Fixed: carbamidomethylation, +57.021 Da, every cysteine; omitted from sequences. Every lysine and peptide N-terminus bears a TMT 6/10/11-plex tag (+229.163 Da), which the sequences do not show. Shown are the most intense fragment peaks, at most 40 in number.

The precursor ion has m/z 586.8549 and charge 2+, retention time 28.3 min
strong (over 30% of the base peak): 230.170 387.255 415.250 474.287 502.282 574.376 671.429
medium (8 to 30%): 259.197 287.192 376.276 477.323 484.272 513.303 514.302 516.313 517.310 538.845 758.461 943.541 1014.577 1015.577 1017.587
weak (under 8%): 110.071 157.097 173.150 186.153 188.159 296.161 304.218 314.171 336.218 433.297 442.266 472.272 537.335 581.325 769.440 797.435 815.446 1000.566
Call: GQSPPTK - 0.99
PTMs: only the fixed ones
Chemical formula: C46[13C]8H91N11[15N]2O15
Calculated monoisotopic mass: 1171.6967 Da
Precursor mass error: -1.2 ppm
Backbone bonds with an ion: 6 of 6
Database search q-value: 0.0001
Organism: Mus musculus
Residues whose order the peaks leave open: none
Peaks accounted for:
| m/z | ion |
|---|---|
| 671.429 | y4 |
| 230.170 | tag ion |
| 502.282 | b3 |
| 415.250 | b2 |
| 574.376 | y3 |
| 474.287 | a3 |
| 387.255 | a2 |
| 376.276 | y1 |
| 287.192 | b1 |
| 758.461 | y5 |
| 484.272 | b3-H2O |
| 477.323 | y2 |
| 259.197 | a1 |
| 336.218 | y4++ |
| 797.435 | b6 |
| 769.440 | a6 |
| 581.325 | b4-H2O |
| 296.161 | internal PPT |

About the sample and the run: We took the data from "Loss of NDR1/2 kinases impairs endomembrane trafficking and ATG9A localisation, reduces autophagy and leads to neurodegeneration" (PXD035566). The sample was prepared from Mus musculus. Sample details: strain: C57BL/6J background; material: hippocampus; time: postnatal day 20; extract: total proteome (phospho-enrichment flow-through), high-pH reversed-phase fraction; tmt mix: 5 control and 5 Ndr1/2 double knockout hippocampi; fraction: high-pH fraction 4. Digestion enzyme: trypsin. The instrument was Orbitrap Eclipse, and the fragmentation method was HCD.